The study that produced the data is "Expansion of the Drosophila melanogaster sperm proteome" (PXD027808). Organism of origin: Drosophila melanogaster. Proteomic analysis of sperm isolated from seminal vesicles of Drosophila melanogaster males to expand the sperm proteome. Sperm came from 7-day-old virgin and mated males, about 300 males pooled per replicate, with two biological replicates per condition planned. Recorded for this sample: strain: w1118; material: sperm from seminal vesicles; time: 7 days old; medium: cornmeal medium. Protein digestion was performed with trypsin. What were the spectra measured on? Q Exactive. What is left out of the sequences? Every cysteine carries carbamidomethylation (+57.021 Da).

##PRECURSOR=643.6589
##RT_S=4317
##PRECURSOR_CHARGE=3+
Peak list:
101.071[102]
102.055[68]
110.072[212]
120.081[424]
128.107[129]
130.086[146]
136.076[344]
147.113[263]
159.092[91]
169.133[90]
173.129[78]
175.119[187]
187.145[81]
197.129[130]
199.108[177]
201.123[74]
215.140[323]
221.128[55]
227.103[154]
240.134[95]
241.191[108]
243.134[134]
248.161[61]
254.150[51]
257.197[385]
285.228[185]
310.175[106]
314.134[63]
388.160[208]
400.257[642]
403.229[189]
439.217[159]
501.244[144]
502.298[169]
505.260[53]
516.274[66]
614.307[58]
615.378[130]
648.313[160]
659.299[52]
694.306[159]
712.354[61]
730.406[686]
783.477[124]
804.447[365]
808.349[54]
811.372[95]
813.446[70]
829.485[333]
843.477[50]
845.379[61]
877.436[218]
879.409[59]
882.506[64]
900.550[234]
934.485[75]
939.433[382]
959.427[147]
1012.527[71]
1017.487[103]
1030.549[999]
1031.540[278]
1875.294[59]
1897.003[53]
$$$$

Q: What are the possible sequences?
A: {"SYHIFYQIM(ox)SGSVPGVK": "firm, 99%"}

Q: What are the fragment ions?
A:
y1 +K: 147.113
y4 +PGV: 400.257
y8: 730.406
y9 +M(ox): 877.436
b3 +SYH: 388.160
b4 +I: 501.244
b5 +F: 648.313
b6 +Y: 811.372
b7 +Q: 939.433
y1-NH3: 130.086
y9-CH4SO: 813.446
int VPG: 254.150
Q immonium: 101.071
H immonium: 110.072
F immonium: 120.081
Y immonium: 136.076

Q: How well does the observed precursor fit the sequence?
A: By calculation the m/z is 643.6573, which means an error of +2.4 ppm.